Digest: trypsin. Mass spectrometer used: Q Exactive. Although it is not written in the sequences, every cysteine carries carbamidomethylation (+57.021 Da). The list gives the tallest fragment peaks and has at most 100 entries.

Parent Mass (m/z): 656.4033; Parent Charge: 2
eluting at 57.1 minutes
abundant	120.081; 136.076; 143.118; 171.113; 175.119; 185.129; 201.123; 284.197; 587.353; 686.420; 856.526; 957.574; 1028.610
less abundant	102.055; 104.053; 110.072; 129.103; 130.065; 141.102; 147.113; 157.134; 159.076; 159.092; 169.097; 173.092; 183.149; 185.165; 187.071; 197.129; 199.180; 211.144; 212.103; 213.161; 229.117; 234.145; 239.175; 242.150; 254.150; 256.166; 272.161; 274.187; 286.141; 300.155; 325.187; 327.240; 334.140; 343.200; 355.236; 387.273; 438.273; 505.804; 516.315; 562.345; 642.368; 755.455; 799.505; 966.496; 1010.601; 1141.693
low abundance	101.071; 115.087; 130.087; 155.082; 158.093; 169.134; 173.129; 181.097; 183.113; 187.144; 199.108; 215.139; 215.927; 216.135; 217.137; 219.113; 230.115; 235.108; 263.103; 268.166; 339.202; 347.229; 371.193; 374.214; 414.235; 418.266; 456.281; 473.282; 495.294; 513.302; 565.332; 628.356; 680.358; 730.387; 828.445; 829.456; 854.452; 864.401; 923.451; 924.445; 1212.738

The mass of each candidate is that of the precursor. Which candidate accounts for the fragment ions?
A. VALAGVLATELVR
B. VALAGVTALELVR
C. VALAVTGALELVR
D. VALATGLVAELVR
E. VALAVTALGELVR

Choice D, VALATGLVAELVR.

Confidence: 99%
Peak identities:
| m/z | ion |
|---|---|
| 102.06 | imm E |
| 143.12 | a2 |
| 155.08 | int. AT-H2O |
| 157.13 | int. AL-CO |
| 158.09 | y1-NH3 |
| 159.08 | int. TG |
| 171.11 | b2 |
| 173.09 | int. AT |
| 175.12 | y1 |
| 185.13 | int. AL |
| 185.17 | int. LV-CO |
| 212.10 | int. ATG-H2O |
| 213.16 | int. LV |
| 230.12 | int. ATG |
| 254.15 | int. TGL-H2O |
| 256.17 | int. ALA |
| 272.16 | int. TGL |
| 274.19 | y2 |
| 284.20 | b3 |
| 300.16 | int. VAE |
| 327.24 | a4 |
| 343.20 | int. LATG |
| 355.24 | b4 |
| 387.27 | y3 |
| 438.27 | b5-H2O |
| 456.28 | b5 |
| 495.29 | b6-H2O |
| 505.80 | y10-H2O++ |
| 513.30 | b6 |
| 516.32 | y4 |
| 562.35 | y11-H2O++ |
| 587.35 | y5 |
| 686.42 | y6 |
| 799.51 | y7 |
| 856.53 | y8 |
| 957.57 | y9 |
| 1010.60 | y10-H2O |
| 1028.61 | y10 |
| 1141.69 | y11 |
| 1212.74 | y12 |